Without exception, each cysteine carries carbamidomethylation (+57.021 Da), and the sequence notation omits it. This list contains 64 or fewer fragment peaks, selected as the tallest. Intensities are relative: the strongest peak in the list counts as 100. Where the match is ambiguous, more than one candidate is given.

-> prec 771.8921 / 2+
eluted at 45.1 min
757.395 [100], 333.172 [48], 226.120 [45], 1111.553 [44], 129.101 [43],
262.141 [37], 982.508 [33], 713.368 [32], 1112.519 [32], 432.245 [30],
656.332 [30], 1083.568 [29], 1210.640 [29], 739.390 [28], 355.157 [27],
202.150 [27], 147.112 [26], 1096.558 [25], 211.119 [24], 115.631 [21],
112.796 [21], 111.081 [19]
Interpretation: AREEGITPQEVADK - secure, 99%
Elemental formula: C64H107N19O25
Precursor mass error: +0.7 ppm
Share of listed intensity explained: 61%
Cleavages seen: 7 of 13
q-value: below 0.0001
Precursor neutral mass: 1541.770 Da
Order taken from the database: A1-I6, P8-Q9
Matched peaks:
  129.101 y1-H2O
  147.112 y1
  211.119 b2-NH3
  226.120 internal PQ
  262.141 y2
  333.172 y3
  432.245 y4
  656.332 b6
  757.395 b7
  982.508 b9
  1111.553 b10

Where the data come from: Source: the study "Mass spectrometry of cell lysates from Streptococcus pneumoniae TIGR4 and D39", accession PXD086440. Organisms in this study: Streptococcus pneumoniae TIGR4 and Streptococcus pneumoniae D39. Sample conditions: strain: D39; genotype: wild type; material: cell lysate; extract: size-exclusion fractions 4-5, >10 kDa, SDS-PAGE band. Peptides were generated by digestion with trypsin. Run on Q Exactive HF.